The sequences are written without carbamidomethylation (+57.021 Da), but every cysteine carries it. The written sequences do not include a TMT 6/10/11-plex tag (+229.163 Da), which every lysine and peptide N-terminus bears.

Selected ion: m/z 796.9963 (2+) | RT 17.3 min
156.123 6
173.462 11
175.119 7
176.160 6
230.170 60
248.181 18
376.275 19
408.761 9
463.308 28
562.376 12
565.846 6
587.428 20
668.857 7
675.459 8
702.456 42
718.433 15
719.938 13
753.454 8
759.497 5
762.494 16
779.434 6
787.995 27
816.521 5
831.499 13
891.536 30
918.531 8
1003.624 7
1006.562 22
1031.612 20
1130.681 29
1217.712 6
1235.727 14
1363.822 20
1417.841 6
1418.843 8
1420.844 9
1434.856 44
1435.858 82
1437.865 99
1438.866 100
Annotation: y1+ +K (376.28), y2+ +S (463.31), y3+ +V (562.38), y4+ +L (675.46), y5+ +S (762.49), y6+ +E (891.54), y7+ +D (1006.56), b1+ +K (587.43), b2+ +D (702.46), b3+ +E (831.50), b4+ +S (918.53), b5+ +L (1031.61), b6+ +V (1130.68), b6++ (565.85), b7+ +S (1217.71), a5+ (1003.62), parent-H2O++ (788.00), tag ion (230.17)
Candidates, best first:
1. KDESLVSK	confident, 99%
Mods: only the fixed ones
Monoisotopic mass: 1591.9754 Da
Precursor error: +1.7 ppm
Matched intensity: 43%
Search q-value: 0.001
Protein's organism: Homo sapiens
Measured neutral mass: 1591.978 Da
Order taken from the database: none

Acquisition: Source species: Homo sapiens. The sample: material: sperm from semen; clinical group: normal. Protease used: trypsin. The mass spectrometer used was Orbitrap Fusion, with HCD as the fragmentation method.